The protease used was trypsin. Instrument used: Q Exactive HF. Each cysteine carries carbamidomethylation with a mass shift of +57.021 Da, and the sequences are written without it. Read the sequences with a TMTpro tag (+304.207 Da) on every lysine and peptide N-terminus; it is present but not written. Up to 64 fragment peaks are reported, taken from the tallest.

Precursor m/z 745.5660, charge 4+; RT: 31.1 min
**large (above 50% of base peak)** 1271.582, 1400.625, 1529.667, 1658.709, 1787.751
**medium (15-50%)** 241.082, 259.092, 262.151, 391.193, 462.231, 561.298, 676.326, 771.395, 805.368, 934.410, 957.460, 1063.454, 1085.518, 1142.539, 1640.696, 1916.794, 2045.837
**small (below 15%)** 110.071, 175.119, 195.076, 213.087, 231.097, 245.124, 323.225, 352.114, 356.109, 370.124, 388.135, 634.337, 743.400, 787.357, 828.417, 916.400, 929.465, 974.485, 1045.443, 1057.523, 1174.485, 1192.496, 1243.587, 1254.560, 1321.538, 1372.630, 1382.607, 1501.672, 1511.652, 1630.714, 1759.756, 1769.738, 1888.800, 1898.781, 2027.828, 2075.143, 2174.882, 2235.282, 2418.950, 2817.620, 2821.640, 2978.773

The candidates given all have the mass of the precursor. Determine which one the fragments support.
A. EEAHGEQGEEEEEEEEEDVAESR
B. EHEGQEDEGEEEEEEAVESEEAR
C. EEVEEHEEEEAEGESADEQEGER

EEAHGEQGEEEEEEEEEDVAESR, candidate A.

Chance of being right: 99%
Peak labels: y1 (175.119), y2 (262.151), y3 (391.193), y4 (462.231), y5 (561.298), y6 (676.326), y7 (805.368), y8 (934.410), y9 (1063.454), y10 (1192.496), y11 (1321.538), b3 (634.337), b4 (771.395), b5 (828.417), b6 (957.460), b7 (1085.518), b8 (1142.539), b9 (1271.582), b10 (1400.625), b11 (1529.667), b12 (1658.709), b13 (1787.751), b14 (1916.794), b15 (2045.837), b16 (2174.882), b18 (2418.950), y2-NH3 (245.124), y7-H2O (787.357), y8-H2O (916.400), y9-H2O (1045.443), y10-H2O (1174.485), b9-NH3 (1254.560), b10-H2O (1382.607), b11-H2O (1511.652), b12-H2O (1640.696), b13-H2O (1769.738), b14-H2O (1898.781), b15-H2O (2027.828), a4 (743.400), a6 (929.465), a7 (1057.523), a9 (1243.587), a10 (1372.630), a11 (1501.672), a12 (1630.714), a13 (1759.756), a14 (1888.800), internal EE-CO (231.097), internal EE-H2O (241.082), internal EE (259.092), internal EEE-H2O (370.124), internal EEE (388.135), H immonium (110.071)